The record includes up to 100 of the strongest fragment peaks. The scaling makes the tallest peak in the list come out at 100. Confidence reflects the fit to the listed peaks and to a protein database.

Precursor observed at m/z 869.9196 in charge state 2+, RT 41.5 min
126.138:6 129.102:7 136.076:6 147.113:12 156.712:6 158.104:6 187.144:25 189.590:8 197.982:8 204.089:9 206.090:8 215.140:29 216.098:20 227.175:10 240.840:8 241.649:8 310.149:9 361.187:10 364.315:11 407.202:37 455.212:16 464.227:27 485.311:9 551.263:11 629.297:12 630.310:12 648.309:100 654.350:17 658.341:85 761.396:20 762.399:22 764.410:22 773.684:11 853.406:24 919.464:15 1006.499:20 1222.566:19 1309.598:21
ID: TLSQSSESGTLPSGPPGH
Confidence: 99%
PTMs: none
Molecular formula: C72H115N21O29
Calculated monoisotopic mass: 1737.8170 Da
Explained intensity: 52%
Bond coverage: 11 of 17
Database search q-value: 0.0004
Protein: Protein NDRG2 (Ndrg2, Q9QYG0)
Organism: Mus musculus
Precursor neutral mass: 1737.825 Da
Specificity: one end was not made by the enzyme
Peak annotations:
310.149  y3
407.202  y4
464.227  y5
551.263  y6
648.309  y7
761.396  y8
919.464  y10
1006.499  y11
1222.566  y13
1309.598  y14
215.140  b2
630.310  y7-H2O
187.144  a2
216.098  int(SQ)

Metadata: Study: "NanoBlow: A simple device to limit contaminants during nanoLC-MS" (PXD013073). Species: Mus musculus. Recorded for this sample: material: brain tryptic digest; dose: 100 ng peptide injected. For digestion, trypsin was used. Mass spectrometer Q Exactive, fragmentation HCD.